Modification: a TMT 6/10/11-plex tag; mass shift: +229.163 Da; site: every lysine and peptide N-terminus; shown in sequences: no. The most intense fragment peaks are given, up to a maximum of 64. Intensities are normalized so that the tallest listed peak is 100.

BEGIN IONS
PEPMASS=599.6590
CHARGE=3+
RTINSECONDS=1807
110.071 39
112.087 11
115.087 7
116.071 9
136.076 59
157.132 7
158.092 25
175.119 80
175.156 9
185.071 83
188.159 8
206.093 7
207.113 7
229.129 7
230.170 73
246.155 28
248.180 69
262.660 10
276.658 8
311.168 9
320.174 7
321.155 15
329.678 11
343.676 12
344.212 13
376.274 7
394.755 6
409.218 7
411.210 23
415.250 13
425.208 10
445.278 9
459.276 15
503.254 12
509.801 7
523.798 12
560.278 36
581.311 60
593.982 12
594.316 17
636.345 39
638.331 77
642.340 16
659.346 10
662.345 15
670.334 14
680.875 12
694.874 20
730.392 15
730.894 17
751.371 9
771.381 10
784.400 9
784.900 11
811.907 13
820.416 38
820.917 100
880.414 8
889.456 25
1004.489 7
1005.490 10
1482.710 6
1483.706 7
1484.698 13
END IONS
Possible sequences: {"SKNEEDNIAYR": 0.99}
Share of listed intensity explained: 43%
Source protein: Putative E3 ubiquitin-protein ligase protein PFF1365c (PFF1365c, C6KTB7)
Protein positions: 6559-6569
Neutral mass: 1795.955 Da
Specificity: one end was not made by the enzyme
Stretches of unproven order: S1-N3
Fragment ions: y1 (175.12); y3 (409.22); y5 (636.35); y6 (751.37); y7 (880.41); b3^2 (394.76); b4^2 (459.28); b5^2 (523.80); b6^2 (581.31); b7^2 (638.33); b8^2 (694.87); b9^2 (730.39); y1-NH3 (158.09); y2-H2O (320.17); y2-NH3 (321.16); precursor-NH3^3 (593.98); imm(R-NH3) (112.09); imm(Y) (136.08); tag ion (230.17); precursor-NH3^3 13C (594.32); b9^2 13C (730.89)

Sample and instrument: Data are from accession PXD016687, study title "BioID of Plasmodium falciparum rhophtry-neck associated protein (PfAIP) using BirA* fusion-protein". Species of origin: Plasmodium falciparum. Sample details: material: schizont-infected erythrocytes; genotype: PfAIP-2xFKBP-GFP with mCherry-FRB-BirA* ligase; extract: streptavidin enrichment of biotinylated proteins; method: TMT labelling, nanoLC-MS/MS Q Exactive Plus, positive DDA; mixed samples: rapalog-treated and untreated. The digestion used trypsin.